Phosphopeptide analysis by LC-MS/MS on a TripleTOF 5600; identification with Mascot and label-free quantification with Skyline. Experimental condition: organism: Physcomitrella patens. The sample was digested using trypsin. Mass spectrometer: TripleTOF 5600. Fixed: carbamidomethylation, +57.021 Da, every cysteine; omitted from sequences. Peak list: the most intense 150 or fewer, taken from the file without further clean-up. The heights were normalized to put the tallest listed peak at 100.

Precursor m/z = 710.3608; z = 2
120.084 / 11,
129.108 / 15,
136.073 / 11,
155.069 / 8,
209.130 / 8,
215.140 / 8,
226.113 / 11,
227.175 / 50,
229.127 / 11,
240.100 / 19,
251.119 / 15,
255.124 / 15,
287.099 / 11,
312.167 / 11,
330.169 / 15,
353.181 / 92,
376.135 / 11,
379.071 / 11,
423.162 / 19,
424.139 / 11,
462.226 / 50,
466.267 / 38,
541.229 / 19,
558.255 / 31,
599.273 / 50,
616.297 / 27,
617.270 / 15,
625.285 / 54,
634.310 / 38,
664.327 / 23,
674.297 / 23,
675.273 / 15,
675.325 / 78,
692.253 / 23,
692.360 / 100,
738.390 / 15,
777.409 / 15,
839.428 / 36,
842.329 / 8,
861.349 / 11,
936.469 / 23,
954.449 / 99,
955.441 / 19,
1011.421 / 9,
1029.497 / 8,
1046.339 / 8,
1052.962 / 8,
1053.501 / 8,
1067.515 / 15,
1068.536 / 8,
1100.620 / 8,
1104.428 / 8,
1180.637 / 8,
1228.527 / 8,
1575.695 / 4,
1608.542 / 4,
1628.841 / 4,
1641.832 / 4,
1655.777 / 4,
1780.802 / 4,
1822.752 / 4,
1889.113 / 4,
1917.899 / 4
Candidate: [-17.0265]-QQLIDTLYGTER - 0.99
Elemental formula: C62H98N16O22; Mass error: +2.0 ppm; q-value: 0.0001; Measured neutral mass: 1418.707 Da
What each peak is:
954.45	y8
353.18	b3
625.29	y5
462.23	y4
466.27	b4
839.43	y7
664.33	b6-H2O
240.10	b2
330.17	internal IDT
738.39	y6
777.41	b7-H2O
136.07	imm Y
1180.64	y10